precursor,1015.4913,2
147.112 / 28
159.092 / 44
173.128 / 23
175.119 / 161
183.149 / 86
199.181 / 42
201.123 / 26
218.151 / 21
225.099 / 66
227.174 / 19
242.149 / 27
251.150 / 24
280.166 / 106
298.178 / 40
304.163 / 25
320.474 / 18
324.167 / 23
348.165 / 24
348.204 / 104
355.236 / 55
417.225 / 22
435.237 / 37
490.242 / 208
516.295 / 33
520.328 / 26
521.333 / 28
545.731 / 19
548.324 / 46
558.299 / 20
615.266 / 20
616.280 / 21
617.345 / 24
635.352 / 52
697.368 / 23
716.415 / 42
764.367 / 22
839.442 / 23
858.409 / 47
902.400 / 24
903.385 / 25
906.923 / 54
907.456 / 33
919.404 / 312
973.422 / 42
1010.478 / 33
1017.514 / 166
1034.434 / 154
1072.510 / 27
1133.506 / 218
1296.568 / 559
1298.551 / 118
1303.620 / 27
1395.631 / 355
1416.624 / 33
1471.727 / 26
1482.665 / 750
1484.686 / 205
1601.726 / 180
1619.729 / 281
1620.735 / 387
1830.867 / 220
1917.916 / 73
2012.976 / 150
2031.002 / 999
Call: LSPIHSVYVDQWDWER [0.99]
PTMs: none
Molecular formula: C94H132N24O27
Precursor error: -0.7 ppm
Matched intensity: 61%
Cleavages seen: 12 of 15
Source protein: Aspartate--ammonia ligase (asnA, A0AB37VLY0)
Order not fixed by the main ion series: L1-S2, Q11-D13
Assigned peaks:
147.112 / 28 = ?
159.092 / 44 = imm. W
173.128 / 23 = a2
175.119 / 161 = y1
183.149 / 86 = ?
199.181 / 42 = ?
201.123 / 26 = b2
218.151 / 21 = ?
225.099 / 66 = HS internal
227.174 / 19 = ?
242.149 / 27 = ?
251.150 / 24 = IH internal
280.166 / 106 = b3-H2O
298.178 / 40 = b3
304.163 / 25 = y2
320.474 / 18 = ?
324.167 / 23 = HSV internal
348.165 / 24 = ?
348.204 / 104 = PIH internal
355.236 / 55 = ?
417.225 / 22 = ?
435.237 / 37 = SPIH internal
490.242 / 208 = y3
516.295 / 33 = ?
520.328 / 26 = a5
521.333 / 28 = ?
545.731 / 19 = ?
548.324 / 46 = b5
558.299 / 20 = ?
615.266 / 20 = ?
616.280 / 21 = ?
617.345 / 24 = b6-H2O
635.352 / 52 = b6
697.368 / 23 = PIHSVY internal
716.415 / 42 = b7-H2O
764.367 / 22 = ?
839.442 / 23 = ?
858.409 / 47 = ?
902.400 / 24 = ?
903.385 / 25 = ?
906.923 / 54 = y14-NH3 2+
907.456 / 33 = ?
919.404 / 312 = y6
973.422 / 42 = ?
1010.478 / 33 = ?
1017.514 / 166 = ?
1034.434 / 154 = y7
1072.510 / 27 = ?
1133.506 / 218 = y8
1296.568 / 559 = y9
1298.551 / 118 = ?
1303.620 / 27 = ?
1395.631 / 355 = y10
1416.624 / 33 = ?
1471.727 / 26 = ?
1482.665 / 750 = y11
1484.686 / 205 = ?
1601.726 / 180 = y12-H2O
1619.729 / 281 = y12
1620.735 / 387 = y12 isotope
1830.867 / 220 = ?
1917.916 / 73 = ?
2012.976 / 150 = ?
2031.002 / 999 = ?

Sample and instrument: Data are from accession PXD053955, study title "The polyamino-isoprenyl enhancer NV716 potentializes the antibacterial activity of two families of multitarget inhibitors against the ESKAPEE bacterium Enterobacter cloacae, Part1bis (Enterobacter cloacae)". Sample from Enterobacter cloacae. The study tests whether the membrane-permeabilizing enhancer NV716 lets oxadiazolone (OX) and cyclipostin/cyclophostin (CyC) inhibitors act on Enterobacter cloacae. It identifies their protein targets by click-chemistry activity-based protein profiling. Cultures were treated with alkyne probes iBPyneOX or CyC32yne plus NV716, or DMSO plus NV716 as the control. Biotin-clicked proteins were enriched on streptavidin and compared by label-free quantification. Peptides were produced with trypsin as the protease. Tandem mass spectra were obtained on Q Exactive Plus. The peak lists were processed by MaxQuant, which moves fragments of known charge to their 1+ m/z.